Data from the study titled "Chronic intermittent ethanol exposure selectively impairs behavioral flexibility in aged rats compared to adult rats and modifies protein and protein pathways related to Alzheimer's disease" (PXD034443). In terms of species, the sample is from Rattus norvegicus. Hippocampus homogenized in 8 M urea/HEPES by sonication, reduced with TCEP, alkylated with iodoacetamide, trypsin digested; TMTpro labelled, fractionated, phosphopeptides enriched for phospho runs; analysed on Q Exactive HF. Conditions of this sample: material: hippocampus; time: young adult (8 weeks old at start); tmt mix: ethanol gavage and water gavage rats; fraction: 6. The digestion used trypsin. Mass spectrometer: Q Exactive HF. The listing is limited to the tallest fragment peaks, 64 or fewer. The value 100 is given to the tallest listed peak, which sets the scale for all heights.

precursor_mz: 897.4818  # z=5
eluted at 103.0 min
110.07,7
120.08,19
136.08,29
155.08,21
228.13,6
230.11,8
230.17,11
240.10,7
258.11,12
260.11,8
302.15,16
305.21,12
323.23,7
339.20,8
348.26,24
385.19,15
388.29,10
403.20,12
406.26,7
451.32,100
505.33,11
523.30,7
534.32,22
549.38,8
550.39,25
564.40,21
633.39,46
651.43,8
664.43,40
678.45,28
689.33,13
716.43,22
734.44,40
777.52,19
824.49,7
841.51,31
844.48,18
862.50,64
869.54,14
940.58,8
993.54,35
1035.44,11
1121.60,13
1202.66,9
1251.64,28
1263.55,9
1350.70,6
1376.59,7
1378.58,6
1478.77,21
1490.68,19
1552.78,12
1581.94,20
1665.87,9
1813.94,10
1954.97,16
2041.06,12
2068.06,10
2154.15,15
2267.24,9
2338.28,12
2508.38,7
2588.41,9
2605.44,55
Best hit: [TMTpro]-TQVTQMQEQVPGFTPGLAILQVGDRDDSNLYINVK[TMTpro]
P(correct): 90%
PTMs: a TMTpro tag on the N-terminus and a TMTpro tag on K35
Formula: C185[13C]14H322N48[15N]4O62S
Theoretical neutral mass: 4482.3714 Da
Precursor mass error: +0.3 ppm
Share of listed intensity explained: 54%
Cleavages seen: 12 of 34
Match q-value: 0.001
Protein match: C-1-tetrahydrofolate synthase, cytoplasmic (Mthfd1, P27653)
Position in protein: 22-56
Neutral mass: 4482.373 Da
Residues whose order the peaks leave open: E8-L30
Labelled peaks:
451.32  y1
862.50  b5
633.39  b3
664.43  y3
734.44  b4
993.54  b6
136.08  imm(Y)
550.39  y2
534.32  b2
716.43  b4-H2O
155.08  int(PG)
777.52  y4
120.08  imm(F)
844.48  b5-H2O
302.15  int(PGF)
1121.60  b7
403.20  int(PGFT)
258.11  int(QE)
305.21  whole tag
230.11  int(TQ)
940.58  y5
339.20  int(PGLA)
260.11  int(QM)
406.26  b1
240.10  int(QE-H2O)
228.13  int(QV)